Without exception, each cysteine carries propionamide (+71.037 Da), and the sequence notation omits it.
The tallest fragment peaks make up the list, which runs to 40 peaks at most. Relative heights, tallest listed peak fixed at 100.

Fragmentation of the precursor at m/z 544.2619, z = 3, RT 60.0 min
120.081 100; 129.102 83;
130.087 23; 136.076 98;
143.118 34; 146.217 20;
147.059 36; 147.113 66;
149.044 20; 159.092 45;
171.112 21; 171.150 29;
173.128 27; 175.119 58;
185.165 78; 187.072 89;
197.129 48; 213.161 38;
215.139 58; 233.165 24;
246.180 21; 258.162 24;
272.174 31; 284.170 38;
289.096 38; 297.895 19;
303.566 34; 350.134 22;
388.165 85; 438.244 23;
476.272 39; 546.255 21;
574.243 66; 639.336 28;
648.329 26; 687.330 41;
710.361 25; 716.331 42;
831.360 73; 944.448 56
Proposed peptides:
1) CNVWILDGDPYHK 99%
Modifications: only the fixed ones
Formula: C74H107N19O21S
Calculated monoisotopic mass: 1629.7610 Da
Mass error: +1.8 ppm
Share of listed intensity explained: 45%
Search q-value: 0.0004
Peak identities: 129.102 -> y1-H2O, 130.087 -> y1-NH3, 136.076 -> Imm-Y, 147.059 -> a1, 147.113 -> y1, 159.092 -> Imm-W, 284.170 -> y2, 289.096 -> b2, 388.165 -> b3, 574.243 -> b4, 687.330 -> b5, 716.331 -> y6, 831.360 -> y7, 944.448 -> y8

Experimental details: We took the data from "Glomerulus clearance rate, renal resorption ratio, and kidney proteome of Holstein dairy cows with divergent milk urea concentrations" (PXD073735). The sample analysed here came from Bos taurus. Sample details: strain: German Holstein; material: kidney cortex and medulla; medium: total mixed ration, 15% crude protein. Digestion of the proteins employed trypsin. Note that the instrument was Q Exactive HF.